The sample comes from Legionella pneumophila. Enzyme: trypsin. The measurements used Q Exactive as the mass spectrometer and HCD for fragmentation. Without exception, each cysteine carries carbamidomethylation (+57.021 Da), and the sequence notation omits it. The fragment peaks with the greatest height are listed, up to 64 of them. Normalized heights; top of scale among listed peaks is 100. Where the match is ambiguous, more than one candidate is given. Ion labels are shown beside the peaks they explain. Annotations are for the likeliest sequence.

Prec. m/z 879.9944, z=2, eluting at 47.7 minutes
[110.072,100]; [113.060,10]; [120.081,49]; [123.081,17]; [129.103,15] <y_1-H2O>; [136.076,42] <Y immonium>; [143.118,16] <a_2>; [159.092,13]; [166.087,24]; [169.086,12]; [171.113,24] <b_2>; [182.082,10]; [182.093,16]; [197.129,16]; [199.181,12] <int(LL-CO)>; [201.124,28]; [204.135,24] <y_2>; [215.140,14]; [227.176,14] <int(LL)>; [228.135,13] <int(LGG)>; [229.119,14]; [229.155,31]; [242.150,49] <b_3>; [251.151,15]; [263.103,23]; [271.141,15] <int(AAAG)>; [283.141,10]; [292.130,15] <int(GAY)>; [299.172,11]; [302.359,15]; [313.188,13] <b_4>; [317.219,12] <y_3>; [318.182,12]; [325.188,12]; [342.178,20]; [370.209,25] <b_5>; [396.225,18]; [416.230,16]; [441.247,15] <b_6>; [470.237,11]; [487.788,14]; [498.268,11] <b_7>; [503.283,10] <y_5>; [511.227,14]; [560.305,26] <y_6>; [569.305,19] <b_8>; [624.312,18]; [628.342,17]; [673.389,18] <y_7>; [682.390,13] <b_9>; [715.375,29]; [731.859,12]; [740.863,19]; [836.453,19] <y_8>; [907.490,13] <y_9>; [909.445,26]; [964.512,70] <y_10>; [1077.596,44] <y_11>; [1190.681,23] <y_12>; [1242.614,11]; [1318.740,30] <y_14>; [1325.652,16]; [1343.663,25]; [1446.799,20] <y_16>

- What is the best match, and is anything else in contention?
  VAAAGAGALLGAYLGGQ(deam)IGK
Chance of being right: 95%